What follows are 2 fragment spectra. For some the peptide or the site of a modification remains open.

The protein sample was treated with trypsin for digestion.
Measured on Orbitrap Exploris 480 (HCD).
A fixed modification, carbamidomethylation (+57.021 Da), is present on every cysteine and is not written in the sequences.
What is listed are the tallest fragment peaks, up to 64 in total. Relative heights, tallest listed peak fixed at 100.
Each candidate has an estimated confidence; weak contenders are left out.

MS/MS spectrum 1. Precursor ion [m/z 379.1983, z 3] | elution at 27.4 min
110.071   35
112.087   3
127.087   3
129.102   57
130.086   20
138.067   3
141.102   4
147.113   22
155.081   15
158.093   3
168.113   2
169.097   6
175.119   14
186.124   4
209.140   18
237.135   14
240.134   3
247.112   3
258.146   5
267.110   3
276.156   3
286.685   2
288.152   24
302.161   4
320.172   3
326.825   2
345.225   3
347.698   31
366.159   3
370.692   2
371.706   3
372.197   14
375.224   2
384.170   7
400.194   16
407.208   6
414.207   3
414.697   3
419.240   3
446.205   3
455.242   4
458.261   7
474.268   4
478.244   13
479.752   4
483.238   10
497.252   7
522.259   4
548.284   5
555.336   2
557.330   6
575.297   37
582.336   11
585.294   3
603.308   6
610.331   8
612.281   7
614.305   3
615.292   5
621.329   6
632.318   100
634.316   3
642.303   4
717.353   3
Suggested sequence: ILQM[Oxidation]HANHR
Confidence: 80%
Other possibilities: none
Peak annotations: imm. H at 110.07, imm. R-17 at 112.09, y1-17 at 158.09, y1 at 175.12, b5^2+ at 320.17, y4 at 497.25, b5-18 at 621.33, y5 at 634.32, y6-64 at 717.35

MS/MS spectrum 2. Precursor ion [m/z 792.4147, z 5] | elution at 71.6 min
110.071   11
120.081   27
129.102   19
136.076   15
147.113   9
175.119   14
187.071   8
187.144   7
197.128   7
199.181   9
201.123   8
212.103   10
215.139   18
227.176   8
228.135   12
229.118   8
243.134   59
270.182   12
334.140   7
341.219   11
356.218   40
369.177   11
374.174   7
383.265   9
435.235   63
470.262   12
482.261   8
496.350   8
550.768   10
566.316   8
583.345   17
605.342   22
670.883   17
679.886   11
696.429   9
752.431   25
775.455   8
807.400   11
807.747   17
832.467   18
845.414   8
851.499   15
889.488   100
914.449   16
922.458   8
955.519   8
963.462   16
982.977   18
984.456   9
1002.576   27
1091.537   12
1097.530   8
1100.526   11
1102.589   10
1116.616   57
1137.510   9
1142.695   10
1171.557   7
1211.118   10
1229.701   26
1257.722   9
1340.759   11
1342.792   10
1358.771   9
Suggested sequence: DAIKPNLVQTLENTPVFIHGGPFANIAHGCNSVVATR
Confidence: 90%
Other possibilities: none
PTMs: only the fixed ones
Elemental formula: C175H277N51O52S
Error: +1.3 ppm
Order taken from the database: D1-A2, I3-L7, Q9-L11, E12-T14, P15-I18, G20-I26, G29-T36
Peak annotations: imm. H at 110.07, imm. F at 120.08, y1 at 175.12, b2 at 187.07, int. GGP at 212.10, int. VVA at 270.18, int. LVQ at 341.22, y10^2+ at 550.77, b7 at 752.43, y23^3+ at 807.75, b8 at 851.50, y18^2+ at 914.45, y26^3+ at 922.46, y9 at 963.46, y19^2+ at 982.98, y10 at 1100.53, y11 at 1171.56, y23^2+ at 1211.12